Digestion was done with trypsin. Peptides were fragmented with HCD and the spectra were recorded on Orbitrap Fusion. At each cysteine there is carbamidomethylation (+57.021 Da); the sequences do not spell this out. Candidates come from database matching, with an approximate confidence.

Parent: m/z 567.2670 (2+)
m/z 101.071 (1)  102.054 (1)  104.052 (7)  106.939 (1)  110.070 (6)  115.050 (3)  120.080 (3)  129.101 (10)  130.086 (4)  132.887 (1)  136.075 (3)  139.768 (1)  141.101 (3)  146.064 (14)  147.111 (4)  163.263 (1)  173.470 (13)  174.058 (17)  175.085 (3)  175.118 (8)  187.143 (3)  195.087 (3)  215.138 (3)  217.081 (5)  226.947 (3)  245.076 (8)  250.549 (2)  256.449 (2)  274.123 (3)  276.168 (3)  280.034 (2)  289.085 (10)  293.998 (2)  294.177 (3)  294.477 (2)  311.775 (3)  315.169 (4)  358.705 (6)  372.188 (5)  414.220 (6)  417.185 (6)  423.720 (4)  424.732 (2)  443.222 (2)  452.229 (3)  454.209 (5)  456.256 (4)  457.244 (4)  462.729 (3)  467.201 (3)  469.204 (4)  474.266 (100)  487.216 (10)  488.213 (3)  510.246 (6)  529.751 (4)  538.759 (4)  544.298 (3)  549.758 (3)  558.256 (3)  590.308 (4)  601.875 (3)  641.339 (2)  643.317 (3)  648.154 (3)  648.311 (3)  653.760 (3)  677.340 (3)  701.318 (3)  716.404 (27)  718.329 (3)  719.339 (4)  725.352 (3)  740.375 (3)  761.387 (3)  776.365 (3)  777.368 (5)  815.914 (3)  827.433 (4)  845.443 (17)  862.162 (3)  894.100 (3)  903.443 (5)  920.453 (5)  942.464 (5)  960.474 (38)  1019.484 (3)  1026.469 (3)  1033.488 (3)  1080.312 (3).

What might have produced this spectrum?
[Acetyl]-MDEK[GG]PTTR
Reliability: 0.99

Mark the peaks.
[(175.118, "y1"), (276.168, "y2"), (474.266, "y4"), (716.404, "y5"), (358.705, "y5++"), (845.443, "y6"), (960.474, "y7"), (174.058, "b1"), (289.085, "b2"), (456.256, "y4-H2O"), (457.244, "y4-NH3"), (827.433, "y6-H2O"), (414.220, "y6-H2O++"), (942.464, "y7-H2O"), (146.064, "a1"), (558.256, "p-H2O++"), (217.081, "internal-DE-CO"), (245.076, "internal-DE"), (372.188, "internal-EK[GG]"), (469.204, "internal-DEK[GG]-H2O"), (487.216, "internal-DEK[GG]"), (102.054, "Imm-E"), (104.052, "Imm-M")]

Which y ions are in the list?
y1, y2, y4, y5, y6 and y7.

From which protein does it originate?
Sodium-dependent phosphate transport protein 3 (Slc17a2, Q5SZA1), residues 1 to 8.

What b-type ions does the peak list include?
b1 and b2.